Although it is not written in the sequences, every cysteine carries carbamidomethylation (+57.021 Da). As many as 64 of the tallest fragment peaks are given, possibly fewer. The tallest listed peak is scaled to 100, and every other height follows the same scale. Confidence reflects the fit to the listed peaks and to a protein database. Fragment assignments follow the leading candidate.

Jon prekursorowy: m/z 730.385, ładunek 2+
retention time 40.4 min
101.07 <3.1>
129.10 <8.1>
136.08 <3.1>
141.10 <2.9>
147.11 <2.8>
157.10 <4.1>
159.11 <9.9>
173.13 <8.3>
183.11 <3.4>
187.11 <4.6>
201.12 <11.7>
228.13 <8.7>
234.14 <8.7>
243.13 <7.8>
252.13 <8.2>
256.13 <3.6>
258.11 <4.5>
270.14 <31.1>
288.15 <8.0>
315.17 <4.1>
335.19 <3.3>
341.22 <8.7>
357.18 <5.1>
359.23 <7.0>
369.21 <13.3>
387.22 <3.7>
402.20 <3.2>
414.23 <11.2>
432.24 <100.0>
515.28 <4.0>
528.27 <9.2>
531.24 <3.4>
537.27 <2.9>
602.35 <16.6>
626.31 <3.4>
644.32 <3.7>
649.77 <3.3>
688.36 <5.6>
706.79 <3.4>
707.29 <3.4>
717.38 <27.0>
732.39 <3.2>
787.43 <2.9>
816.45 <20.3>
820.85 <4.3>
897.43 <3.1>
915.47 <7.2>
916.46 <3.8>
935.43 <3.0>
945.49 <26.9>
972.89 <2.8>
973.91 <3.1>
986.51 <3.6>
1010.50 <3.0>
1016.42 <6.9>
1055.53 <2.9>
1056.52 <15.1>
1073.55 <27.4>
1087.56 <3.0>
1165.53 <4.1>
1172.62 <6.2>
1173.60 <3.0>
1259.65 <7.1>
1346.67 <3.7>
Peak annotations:
- 147.11: y1 +K
- 234.14: y2 +S
- 335.19: y3 +T
- 432.24: y4 +P
- 602.35: y6 +GI
- 717.38: y7 +D
- 816.45: y8 +V
- 945.49: y9 +E
- 1073.55: y10 +Q
- 537.27: y10 2+
- 1172.62: y11 +V
- 1259.65: y12 +S
- 1346.67: y13 +S
- 201.12: b2 +LS
- 288.15: b3 +S
- 387.22: b4 +V
- 515.28: b5 +Q
- 644.32: b6 +E
- 129.10: y1-H2O
- 414.23: y4-H2O
- 1055.53: y10-H2O
- 1056.52: y10-NH3
- 528.27: y10-H2O 2+
- 183.11: b2-H2O
- 270.14: b3-H2O
- 369.21: b4-H2O
- 626.31: b6-H2O
- 897.43: b9-H2O
- 173.13: a2
- 359.23: a4
- 159.11: int. SV-CO
- 187.11: int. SV
- 228.13: int. VQ
- 258.11: int. QE
- 315.17: int. SVQ
- 357.18: int. VQE
- 402.20: int. SSVQ
- 101.07: Q immonium
Candidate peptides:
#1 LSSVQEVDGIPTSK - 99%
Chemical formula: C62H106N16O24; Theoretical neutral mass: 1458.7566 Da; Explained intensity: 80%; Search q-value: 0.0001; Measured neutral mass: 1458.755 Da; Order taken from the database: G9-I10

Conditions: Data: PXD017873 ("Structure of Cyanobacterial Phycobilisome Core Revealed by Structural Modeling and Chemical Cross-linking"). The sample was sourced from Synechocystis sp. PCC 6803 substr. GT-S. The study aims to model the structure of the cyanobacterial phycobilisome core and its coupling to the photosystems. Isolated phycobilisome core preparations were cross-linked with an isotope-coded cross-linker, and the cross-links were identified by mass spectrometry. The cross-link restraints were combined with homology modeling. Experimental condition: treatment: BS3 chemical cross-linking. Cleaved with trypsin. The instrument was Q Exactive HF.